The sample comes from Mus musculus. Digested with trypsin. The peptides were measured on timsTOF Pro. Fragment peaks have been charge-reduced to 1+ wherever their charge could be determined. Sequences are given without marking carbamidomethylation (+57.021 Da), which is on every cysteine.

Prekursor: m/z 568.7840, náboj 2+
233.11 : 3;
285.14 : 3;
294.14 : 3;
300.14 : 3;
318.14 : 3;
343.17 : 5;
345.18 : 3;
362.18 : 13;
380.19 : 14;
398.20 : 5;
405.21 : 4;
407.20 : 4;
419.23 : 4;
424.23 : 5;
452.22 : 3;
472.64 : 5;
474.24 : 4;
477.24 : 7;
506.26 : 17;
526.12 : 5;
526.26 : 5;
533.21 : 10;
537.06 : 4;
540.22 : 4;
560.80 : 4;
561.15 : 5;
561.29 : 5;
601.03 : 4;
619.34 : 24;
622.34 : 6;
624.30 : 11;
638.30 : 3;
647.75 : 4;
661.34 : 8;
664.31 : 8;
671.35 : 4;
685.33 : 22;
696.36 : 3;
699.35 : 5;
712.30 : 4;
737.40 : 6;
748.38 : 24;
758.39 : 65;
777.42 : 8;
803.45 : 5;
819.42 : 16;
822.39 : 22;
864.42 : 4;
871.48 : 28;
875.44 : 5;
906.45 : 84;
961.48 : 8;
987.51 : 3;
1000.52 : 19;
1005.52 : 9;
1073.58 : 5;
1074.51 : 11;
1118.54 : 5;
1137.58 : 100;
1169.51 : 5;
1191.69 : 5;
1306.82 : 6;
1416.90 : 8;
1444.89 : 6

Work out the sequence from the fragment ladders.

Since the precursor at m/z 568.7840 has charge 2+, its neutral mass is 1135.553 Da.

The y ions, taken from the C-terminus, build up from water plus a proton (19.018):
y? 405.21: +386.19 = residues left unassigned
y? 506.26: +101.05 = T
y? 619.34: +113.08 = L/I
y? 748.38: +129.04 = E
y? 819.42: +71.04 = A
y? 906.45: +87.03 = S
y? 1005.52: +99.07 = V
MH+ minus the last y ion: 131.04 = M

Sequence with mass gaps: MVSAELT{386.19}. Mass does not tell L from I, so L stands for either.

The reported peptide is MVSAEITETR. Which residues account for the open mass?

Gap 386.19 -> ETR (386.191)
The whole peptide comes to 1135.554 Da, against 1135.553 measured.

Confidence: confident
Peak assignments:
* 300.14 = b3-H2O
* 318.14 = b3
* 405.21 = y3
* 506.26 = y4
* 619.34 = y5
* 748.38 = y6
* 819.42 = y7
* 906.45 = y8
* 987.51 = y9-H2O
* 1005.52 = y9